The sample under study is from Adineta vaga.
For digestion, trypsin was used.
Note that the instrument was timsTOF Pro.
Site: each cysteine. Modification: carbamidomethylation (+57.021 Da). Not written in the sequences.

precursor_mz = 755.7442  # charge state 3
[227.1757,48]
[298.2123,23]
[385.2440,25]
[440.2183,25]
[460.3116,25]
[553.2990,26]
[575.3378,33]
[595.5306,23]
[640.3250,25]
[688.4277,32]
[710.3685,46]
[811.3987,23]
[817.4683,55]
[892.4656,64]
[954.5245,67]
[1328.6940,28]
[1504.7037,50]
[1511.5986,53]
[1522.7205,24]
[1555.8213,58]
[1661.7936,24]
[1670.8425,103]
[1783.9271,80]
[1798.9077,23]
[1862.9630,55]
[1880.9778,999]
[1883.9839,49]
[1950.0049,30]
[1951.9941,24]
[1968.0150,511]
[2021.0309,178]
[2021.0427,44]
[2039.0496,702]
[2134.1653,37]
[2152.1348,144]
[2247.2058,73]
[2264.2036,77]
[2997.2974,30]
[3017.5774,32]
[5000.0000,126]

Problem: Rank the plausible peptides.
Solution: ILASPLDNLCTLHEIDTVLK
Reliability: high
Other contenders: none in contention

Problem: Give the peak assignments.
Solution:
227.1757: b2
298.2123: b3
385.2440: b4
460.3116: y4
553.2990: int PLDNL
575.3378: y5
688.4277: y6
817.4683: y7
892.4656: y15++
954.5245: y8
1328.6940: y11
1555.8213: y13
1670.8425: y14
1783.9271: y15
1862.9630: y16-H2O
1880.9778: y16
1950.0049: y17-H2O
1968.0150: y17
2021.0427: y18-H2O
2039.0496: y18
2152.1348: y19